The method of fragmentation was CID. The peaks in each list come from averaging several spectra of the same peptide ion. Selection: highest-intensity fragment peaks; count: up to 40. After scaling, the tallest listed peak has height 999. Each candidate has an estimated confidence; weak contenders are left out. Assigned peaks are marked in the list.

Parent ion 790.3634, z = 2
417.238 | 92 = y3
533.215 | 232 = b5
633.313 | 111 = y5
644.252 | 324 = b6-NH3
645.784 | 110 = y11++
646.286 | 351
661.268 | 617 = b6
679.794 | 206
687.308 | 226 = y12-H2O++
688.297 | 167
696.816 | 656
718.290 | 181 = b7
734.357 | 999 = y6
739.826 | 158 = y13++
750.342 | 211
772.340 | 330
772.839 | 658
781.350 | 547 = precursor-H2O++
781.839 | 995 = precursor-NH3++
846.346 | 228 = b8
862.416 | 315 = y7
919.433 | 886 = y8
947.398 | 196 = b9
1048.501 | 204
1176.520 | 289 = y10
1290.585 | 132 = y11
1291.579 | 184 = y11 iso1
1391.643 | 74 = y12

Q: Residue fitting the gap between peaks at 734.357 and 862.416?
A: The gap equals 128.059 and corresponds to glutamine (Q), which has a residue mass of 128.059.

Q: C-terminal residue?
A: The residue is arginine (R).

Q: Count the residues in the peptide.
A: Peptide length = 14 residues.

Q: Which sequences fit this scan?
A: {"TSTNEQGQTTDEIR": "confident"}

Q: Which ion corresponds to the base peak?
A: For m/z 734.357, the assignment is y6: the last 6 residues (TTDEIR), charge 1+.

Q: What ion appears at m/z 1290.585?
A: The peak at m/z 1290.585 belongs to y11, i.e. the last 11 residues (NEQGQTTDEIR), charge 1+.

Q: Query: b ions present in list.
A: b5, b6, b7, b8 and b9.